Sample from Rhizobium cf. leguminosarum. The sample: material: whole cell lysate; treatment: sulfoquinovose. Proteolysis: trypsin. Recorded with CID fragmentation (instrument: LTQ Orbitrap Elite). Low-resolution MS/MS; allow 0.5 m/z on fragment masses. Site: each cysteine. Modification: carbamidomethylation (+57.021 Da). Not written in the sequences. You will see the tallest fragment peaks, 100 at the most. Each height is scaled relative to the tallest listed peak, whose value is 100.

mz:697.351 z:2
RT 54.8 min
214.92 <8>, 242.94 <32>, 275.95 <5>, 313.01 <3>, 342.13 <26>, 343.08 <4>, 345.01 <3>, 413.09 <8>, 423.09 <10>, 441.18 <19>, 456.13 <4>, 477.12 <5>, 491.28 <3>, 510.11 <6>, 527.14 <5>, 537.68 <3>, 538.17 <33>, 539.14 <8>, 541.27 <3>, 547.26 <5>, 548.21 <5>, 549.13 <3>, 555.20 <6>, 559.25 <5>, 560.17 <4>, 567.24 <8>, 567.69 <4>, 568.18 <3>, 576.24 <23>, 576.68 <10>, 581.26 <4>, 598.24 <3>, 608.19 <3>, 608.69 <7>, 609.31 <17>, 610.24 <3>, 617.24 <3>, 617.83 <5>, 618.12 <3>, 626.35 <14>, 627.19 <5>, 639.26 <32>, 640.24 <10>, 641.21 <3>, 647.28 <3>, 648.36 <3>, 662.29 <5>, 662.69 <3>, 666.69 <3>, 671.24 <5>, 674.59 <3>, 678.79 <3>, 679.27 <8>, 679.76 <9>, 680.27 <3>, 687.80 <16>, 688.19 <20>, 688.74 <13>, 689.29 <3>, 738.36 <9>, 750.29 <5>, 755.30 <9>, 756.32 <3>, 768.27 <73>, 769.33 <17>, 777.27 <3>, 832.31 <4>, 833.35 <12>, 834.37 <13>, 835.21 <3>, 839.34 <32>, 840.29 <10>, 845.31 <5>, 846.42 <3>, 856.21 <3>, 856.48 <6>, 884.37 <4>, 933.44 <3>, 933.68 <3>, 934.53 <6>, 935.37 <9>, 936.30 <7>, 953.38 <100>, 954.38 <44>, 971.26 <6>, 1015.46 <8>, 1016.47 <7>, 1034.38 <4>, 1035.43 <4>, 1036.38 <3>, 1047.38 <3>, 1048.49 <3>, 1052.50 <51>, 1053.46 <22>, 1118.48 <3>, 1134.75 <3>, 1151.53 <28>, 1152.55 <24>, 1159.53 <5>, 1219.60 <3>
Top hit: LEVVNAETDFTR, 99%
Elemental formula: C60H96N16O22
Monoisotopic mass: 1392.6885 Da
Share of listed intensity explained: 69%
Bonds covered: 10 of 11
Order not fixed by the main ion series: L1-E2
Interpreted peaks: y3 423.09; y4 538.17; y5 639.26; y6 768.27; y7 839.34; y8 953.38; y9 1052.50; y10 1151.53; y10^2+ 576.24; b2 242.94; b3 342.13; b4 441.18; b5 555.20; b6 626.35; b7 755.30; b8 856.48; b10 1118.48; b11 1219.60; y6-H2O 750.29; y8-H2O 935.37; y9-H2O 1034.38; b6-H2O 608.19; b6-NH3 609.31; b7-NH3 738.36; precursor-H2O^2+ 688.19; y4 13C 539.14; b6-NH3 13C 610.24; b6 13C 627.19; y5 13C 640.24; b7 13C 756.32; y6 13C 769.33; y7 13C 840.29; y8 13C 954.38; y9 13C 1053.46; y10 13C 1152.55